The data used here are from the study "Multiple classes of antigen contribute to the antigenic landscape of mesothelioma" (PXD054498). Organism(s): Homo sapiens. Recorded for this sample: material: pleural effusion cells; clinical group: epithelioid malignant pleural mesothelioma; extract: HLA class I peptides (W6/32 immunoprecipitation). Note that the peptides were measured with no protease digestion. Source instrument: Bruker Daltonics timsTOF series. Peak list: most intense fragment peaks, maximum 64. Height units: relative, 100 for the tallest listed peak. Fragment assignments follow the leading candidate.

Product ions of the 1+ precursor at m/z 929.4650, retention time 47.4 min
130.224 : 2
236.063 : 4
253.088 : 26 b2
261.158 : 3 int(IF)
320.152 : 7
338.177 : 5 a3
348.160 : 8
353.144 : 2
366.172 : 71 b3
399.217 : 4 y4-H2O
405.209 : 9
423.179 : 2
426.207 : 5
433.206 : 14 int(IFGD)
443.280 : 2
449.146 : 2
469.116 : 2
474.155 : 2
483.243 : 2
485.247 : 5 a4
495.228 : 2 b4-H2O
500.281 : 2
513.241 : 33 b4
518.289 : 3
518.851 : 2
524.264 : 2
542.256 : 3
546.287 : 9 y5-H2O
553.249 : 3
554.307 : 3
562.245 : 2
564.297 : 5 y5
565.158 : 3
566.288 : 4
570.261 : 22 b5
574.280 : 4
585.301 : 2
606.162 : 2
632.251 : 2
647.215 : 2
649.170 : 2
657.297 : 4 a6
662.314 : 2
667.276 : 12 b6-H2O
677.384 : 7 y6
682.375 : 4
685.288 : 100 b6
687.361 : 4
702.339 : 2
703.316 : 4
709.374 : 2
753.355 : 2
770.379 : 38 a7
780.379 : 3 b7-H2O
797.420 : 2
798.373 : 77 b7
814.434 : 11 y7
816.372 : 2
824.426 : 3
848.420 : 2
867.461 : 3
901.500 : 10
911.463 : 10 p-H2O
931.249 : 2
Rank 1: DHIFGDIL
How sure: confident, 99%
Chemical formula: C43H64N10O13; Calculated monoisotopic mass: 928.4654 Da; Precursor error: -8.3 ppm; Bond coverage: 7 of 7; Measured neutral mass: 928.458 Da